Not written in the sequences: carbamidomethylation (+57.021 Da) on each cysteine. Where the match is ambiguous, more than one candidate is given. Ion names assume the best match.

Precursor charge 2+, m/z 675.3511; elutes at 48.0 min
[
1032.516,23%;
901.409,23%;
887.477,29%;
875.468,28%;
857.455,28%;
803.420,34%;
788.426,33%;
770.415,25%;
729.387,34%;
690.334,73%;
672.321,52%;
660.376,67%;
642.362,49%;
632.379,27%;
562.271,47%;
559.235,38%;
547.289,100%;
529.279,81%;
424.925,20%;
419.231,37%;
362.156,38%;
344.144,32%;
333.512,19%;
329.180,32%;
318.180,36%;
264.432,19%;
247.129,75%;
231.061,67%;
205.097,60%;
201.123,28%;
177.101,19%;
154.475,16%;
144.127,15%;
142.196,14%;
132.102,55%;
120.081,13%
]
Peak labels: 120.081 = immonium F, 132.102 = y(1), 177.101 = a(2), 201.123 = internal SI, 205.097 = b(2), 231.061 = internal DD, 247.129 = y(2), 318.180 = b(3), 329.180 = internal IQS, 344.144 = y(3)-H2O, 362.156 = y(3), 419.231 = b(4), 529.279 = b(6)-H2O, 547.289 = b(6), 562.271 = y(5), 632.379 = a(7), 642.362 = b(7)-H2O, 660.376 = b(7), 672.321 = y(6)-H2O, 690.334 = y(6), 770.415 = b(8)-H2O, 788.426 = b(8), 803.420 = y(7), 857.455 = b(9)-H2O, 875.468 = b(9), 1032.516 = y(10)
Best candidate: GFLTGAIQSIDDL
Certainty: confident, 99%
Other contenders: n/a
PTMs: none | Elemental formula: C60H96N14O21 | Mass error: +0.1 ppm | Backbone bonds with an ion: 10 of 12 | Neutral mass: 1348.688 Da | Peptide ends: one end was not made by the enzyme | Order not shown by the fragments: G1-F2, G5-A6

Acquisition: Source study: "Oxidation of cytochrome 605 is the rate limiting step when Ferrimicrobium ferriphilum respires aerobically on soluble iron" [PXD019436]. The sample analysed here came from Ferrimicrobium acidiphilum DSM 19497. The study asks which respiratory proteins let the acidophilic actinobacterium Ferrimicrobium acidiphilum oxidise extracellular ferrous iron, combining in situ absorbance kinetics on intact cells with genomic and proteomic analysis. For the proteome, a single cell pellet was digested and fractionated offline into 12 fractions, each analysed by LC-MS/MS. Conditions of this sample: strain: DSM 19497; material: cells. Peptides were generated by digestion with trypsin. Acquired on Orbitrap Fusion with HCD.